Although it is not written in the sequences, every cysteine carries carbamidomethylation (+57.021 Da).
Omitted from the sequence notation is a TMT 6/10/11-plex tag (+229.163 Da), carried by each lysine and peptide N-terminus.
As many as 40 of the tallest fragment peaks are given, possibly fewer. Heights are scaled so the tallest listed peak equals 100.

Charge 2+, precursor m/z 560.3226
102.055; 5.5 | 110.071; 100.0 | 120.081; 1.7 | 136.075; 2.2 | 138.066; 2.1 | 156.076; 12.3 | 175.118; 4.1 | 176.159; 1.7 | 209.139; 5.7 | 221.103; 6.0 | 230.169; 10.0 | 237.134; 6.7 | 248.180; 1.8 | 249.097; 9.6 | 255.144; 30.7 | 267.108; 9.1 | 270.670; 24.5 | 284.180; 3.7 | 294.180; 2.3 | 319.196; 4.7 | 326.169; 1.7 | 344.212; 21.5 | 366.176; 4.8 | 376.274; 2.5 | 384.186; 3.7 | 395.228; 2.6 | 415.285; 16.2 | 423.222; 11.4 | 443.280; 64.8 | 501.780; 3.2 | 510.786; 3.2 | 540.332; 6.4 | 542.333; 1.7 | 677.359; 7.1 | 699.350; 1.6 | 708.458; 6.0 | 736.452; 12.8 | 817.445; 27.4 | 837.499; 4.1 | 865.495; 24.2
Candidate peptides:
  NVPPVEHV	99%
Modifications: only the fixed ones | Monoisotopic mass: 1118.6287 Da | Precursor error: +1.7 ppm | Intensity explained: 77% | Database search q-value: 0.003 | Observed mass: 1118.631 Da | Cleavage: one end was not made by the enzyme | Residues whose order the peaks leave open: P4-V5
Assigned peaks:
102.06  immonium E
110.07  immonium H
230.17  intact tag
237.13  y2-H2O
249.10  internal EH-H2O
255.14  y2
267.11  internal EH
294.18  internal VPP
326.17  internal PVE
344.21  b1
366.18  y3-H2O
384.19  y3
415.29  a2
423.22  internal PPVE
443.28  b2
501.78  b7(2+)
540.33  b3
677.36  y6
708.46  a5
736.45  b5
837.50  a6
865.50  b6

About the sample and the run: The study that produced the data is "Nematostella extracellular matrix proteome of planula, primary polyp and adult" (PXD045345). The sample was sourced from Nematostella vectensis. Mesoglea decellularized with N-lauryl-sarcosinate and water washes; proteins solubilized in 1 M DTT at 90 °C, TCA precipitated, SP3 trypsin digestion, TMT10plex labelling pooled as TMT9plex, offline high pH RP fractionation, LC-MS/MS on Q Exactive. Conditions of this sample: material: decellularized mesoglea (extracellular matrix). Enzyme: trypsin. Instrument of acquisition: Q Exactive.